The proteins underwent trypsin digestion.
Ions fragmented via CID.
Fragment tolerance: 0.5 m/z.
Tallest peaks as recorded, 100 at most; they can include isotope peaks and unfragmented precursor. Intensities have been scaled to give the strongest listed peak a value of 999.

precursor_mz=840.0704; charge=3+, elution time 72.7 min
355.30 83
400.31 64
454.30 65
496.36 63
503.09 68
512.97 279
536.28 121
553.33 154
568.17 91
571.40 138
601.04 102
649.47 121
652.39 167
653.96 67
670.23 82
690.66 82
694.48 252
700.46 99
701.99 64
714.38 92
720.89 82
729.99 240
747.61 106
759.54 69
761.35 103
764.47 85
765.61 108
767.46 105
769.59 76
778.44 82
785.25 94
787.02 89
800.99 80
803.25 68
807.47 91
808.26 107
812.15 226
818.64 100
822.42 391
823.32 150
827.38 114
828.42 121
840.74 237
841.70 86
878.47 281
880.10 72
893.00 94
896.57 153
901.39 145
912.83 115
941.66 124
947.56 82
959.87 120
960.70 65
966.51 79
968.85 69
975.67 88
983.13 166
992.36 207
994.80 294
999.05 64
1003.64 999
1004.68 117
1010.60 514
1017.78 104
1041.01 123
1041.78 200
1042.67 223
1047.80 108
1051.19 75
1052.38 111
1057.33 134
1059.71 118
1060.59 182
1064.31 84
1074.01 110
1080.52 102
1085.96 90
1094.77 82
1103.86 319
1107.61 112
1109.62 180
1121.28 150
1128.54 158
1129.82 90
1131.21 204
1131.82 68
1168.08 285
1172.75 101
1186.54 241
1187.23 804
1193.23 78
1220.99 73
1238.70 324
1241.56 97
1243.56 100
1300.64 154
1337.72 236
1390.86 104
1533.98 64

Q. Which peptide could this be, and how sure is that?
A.
1) ALQSIGFETIASGDSYNDLEM(ox)IK (almost certain)

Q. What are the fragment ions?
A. 400.31: b(4); 496.36: b(5)-NH3; 536.28: y(4); 553.33: b(6)-NH3; 649.47: y(5); 694.48: y(12)^2; 700.46: b(7)-NH3; 729.99: y(13)^2; 764.47: y(6); 878.47: y(7); 901.39: y(16)^2; 947.56: b(9); 1003.64: y(18)^2; 1051.19: y(19)-H2O^2; 1060.59: b(10); 1103.86: y(20)^2; 1128.54: y(9); 1131.82: b(11); 1186.54: b(22)^2; 1243.56: y(10); 1300.64: y(11); 1390.86: b(14)

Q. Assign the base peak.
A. m/z 1003.64 is due to y(18)^2, that is, the last 18 residues (GFETIASGDSYNDLEMIK), charge 2+.

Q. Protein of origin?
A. phosphoserine phosphatase (SAMN02745229_03663, A0A1M6E5D6, Butyrivibrio fibrisolvens), residues 139 to 161.

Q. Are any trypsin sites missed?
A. None present.

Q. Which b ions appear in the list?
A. b4, b9, b10, b11, b14 and b22.